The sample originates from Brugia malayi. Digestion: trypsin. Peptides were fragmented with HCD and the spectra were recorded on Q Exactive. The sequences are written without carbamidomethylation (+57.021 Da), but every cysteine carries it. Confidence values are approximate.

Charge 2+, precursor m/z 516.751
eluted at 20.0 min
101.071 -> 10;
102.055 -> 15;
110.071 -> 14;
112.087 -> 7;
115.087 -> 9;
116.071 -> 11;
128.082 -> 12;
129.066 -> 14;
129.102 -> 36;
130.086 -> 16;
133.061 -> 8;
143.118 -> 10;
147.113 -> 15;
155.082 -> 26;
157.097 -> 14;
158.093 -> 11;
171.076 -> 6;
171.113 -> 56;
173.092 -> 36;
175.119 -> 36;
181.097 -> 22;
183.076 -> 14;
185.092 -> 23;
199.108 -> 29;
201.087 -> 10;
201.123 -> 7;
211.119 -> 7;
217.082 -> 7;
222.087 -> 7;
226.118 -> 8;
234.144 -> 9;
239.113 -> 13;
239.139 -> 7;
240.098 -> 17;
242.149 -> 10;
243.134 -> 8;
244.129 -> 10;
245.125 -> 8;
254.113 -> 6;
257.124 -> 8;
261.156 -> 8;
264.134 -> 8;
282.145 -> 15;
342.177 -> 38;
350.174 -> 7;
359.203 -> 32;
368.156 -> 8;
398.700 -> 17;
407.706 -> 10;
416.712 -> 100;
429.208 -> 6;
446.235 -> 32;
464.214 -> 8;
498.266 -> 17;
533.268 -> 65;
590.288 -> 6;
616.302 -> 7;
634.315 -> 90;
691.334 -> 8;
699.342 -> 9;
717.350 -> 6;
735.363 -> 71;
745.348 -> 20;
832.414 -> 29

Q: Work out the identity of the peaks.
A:
| m/z | ion |
|---|---|
| 175.119 | y1 +R |
| 359.203 | y3 +PS |
| 446.235 | y4 +S |
| 533.268 | y5 +S |
| 634.315 | y6 +T |
| 735.363 | y7 +T |
| 832.414 | y8 +P |
| 416.712 | y8++ |
| 201.087 | b2 +EA |
| 158.093 | y1-NH3 |
| 245.125 | y2-NH3 |
| 342.177 | y3-NH3 |
| 429.208 | y4-NH3 |
| 616.302 | y6-H2O |
| 717.350 | y7-H2O |
| 407.706 | y8-H2O++ |
| 183.076 | b2-H2O |
| 102.055 | a1 |
| 173.092 | a2 |
| 157.097 | int SP-CO |
| 171.113 | int PT-CO |
| 181.097 | int PT-H2O |
| 185.092 | int SP |
| 199.108 | int PT |
| 112.087 | Imm-R-NH3 |

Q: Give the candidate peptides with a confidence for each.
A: EAPTTSSPSR
Estimated confidence: very strong

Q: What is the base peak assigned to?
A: mz=416.712; ion=y8++; description=the last 8 residues (PTTSSPSR), charge 2+